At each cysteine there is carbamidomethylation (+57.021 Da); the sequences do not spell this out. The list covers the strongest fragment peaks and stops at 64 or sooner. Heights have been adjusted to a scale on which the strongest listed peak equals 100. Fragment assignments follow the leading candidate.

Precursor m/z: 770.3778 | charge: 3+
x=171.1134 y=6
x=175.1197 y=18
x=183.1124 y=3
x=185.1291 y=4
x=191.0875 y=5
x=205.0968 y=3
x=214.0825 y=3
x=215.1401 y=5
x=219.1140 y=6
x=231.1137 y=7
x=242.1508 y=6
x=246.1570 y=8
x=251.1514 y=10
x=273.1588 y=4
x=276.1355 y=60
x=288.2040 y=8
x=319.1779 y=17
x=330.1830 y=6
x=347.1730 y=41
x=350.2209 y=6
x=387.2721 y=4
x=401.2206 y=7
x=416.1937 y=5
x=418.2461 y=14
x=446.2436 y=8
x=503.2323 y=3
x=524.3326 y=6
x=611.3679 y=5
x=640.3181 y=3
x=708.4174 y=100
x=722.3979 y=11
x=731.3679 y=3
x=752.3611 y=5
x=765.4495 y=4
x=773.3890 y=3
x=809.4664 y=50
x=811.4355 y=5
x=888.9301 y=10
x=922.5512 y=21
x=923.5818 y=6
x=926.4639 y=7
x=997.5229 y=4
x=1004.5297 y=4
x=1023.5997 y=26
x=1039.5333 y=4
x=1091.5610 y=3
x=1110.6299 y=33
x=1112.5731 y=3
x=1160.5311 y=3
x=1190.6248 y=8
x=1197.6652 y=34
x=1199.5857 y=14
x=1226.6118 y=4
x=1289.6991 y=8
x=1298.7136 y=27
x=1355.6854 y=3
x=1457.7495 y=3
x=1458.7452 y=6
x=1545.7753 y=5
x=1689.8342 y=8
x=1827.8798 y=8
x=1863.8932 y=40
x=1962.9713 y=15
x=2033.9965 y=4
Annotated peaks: 175.1197 = y1, 288.2040 = y2, 387.2721 = y3, 524.3326 = y4, 611.3679 = y5, 708.4174 = y6, 809.4664 = y7, 922.5512 = y8, 1023.5997 = y9, 1110.6299 = y10, 1197.6652 = y11, 1298.7136 = y12, 1458.7452 = y13, 1545.7753 = y14, 773.3890 = y14++, 1689.8342 = y16, 888.9301 = y17++, 1863.8932 = y18, 1962.9713 = y19, 2033.9965 = y20, 276.1355 = b3, 347.1730 = b4, 446.2436 = b5, 319.1779 = a4, 418.2461 = a5, 171.1134 = internal AV, 205.0968 = internal GF, 215.1401 = internal TL, 219.1140 = internal FA, 350.2209 = internal HVL
Putative IDs:
1. AGFAVSSGSSCTSSTLTPSHVLR	0.99
PTMs: only the fixed ones | Monoisotopic mass: 2308.1118 Da | Precursor mass error: -0.1 ppm | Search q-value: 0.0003 | From protein: Cysteine desulfurase (nifS, A0ABY3Z7Z8) | Residues: 333-355 | Organism: Streptomyces rimosus | Measured neutral mass: 2308.112 Da | Order not fixed by the main ion series: A1-F3, G8-S9

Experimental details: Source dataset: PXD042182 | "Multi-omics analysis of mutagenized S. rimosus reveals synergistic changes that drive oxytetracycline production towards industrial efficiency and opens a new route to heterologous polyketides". Derived from Streptomyces rimosus subsp. rimosus. Conditions of this sample: material: cells. Cleaved with trypsin. The experiment used Q Exactive HF as its mass spectrometer. Fragment peaks have been charge-reduced to 1+ wherever their charge could be determined.